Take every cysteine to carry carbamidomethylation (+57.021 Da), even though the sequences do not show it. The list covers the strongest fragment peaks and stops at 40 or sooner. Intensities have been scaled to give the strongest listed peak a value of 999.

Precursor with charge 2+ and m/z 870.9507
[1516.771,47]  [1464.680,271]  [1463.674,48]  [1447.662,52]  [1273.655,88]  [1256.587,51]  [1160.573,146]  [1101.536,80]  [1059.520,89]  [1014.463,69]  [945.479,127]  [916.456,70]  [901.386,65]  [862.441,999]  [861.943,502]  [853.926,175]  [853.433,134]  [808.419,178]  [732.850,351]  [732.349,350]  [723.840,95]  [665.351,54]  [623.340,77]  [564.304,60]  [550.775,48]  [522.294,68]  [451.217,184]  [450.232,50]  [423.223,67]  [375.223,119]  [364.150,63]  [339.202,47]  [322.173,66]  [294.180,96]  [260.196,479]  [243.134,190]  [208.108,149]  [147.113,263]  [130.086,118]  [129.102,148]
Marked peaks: y1 +K = 147.113; y2 +I = 260.196; y3 +D = 375.223; y4 +F = 522.294; y5 +T = 623.340; y7 +GQ = 808.419; y8 +H = 945.479; y9 +N = 1059.520; y10 +T = 1160.573; y11 +L = 1273.655; b3 +QPL = 339.202; y1-H2O = 129.102; y1-NH3 = 130.086; b2-H2O = 208.108; b3-NH3 = 322.173; b4-H2O = 450.232; b4-NH3 = 451.217; b5-NH3 = 564.304; b6-NH3 = 665.351; b8-NH3 = 916.456; b10-NH3 = 1101.536; b10-H2O 2+ = 550.775; b13-NH3 = 1464.680; b13-H2O 2+ = 732.349; precursor-H2O 2+ = 861.943; precursor-NH3 2+ = 862.441; internal LE = 243.134; internal TFD = 364.150; b13-H2O 2+ iso1 = 732.850
First choice: QPLELTNHGQTFDIK, probability 0.99
Precursor mass error: +1.5 ppm
Explained intensity: 86%
Backbone bonds with an ion: 11 of 14
Precursor neutral mass: 1739.887 Da
Order not fixed by the main ion series: Q1-L3, G9-Q10

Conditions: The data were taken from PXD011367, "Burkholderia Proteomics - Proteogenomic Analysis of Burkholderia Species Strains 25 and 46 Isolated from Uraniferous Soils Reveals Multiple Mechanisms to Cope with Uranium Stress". The sample was obtained from Burkholderia sp. H5.7(2011). Protease: trypsin. MS used: Q Exactive.